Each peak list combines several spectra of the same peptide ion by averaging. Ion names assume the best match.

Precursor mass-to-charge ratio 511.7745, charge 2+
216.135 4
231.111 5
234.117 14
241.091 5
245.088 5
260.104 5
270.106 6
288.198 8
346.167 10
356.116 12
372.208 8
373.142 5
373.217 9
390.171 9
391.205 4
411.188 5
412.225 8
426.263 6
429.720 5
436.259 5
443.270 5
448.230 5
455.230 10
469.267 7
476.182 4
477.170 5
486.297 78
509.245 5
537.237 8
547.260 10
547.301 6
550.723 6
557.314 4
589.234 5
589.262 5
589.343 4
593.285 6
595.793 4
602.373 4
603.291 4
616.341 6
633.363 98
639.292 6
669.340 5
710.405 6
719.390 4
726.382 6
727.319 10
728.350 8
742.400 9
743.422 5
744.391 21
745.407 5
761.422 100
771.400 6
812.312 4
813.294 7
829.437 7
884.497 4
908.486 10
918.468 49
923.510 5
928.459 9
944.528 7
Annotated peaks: {"b2-NH3": 245.088, "y2": 288.198, "int. FPT": 346.167, "y6-H2O++": 372.208, "b3-NH3": 373.142, "b3": 390.171, "y4-NH3": 469.267, "y4": 486.297, "a4": 509.245, "b4": 537.237, "y5-NH3": 616.341, "y5": 633.363, "y6-NH3": 744.391, "y6-NH3 iso1": 745.407, "y6": 761.422, "y7": 908.486}
Hits:
1. NFQFPTLR (99%)
Theoretical neutral mass: 1021.5345 Da | Explained intensity: 53%

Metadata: Sample: Zea mays. Ion dissociation was performed by CID.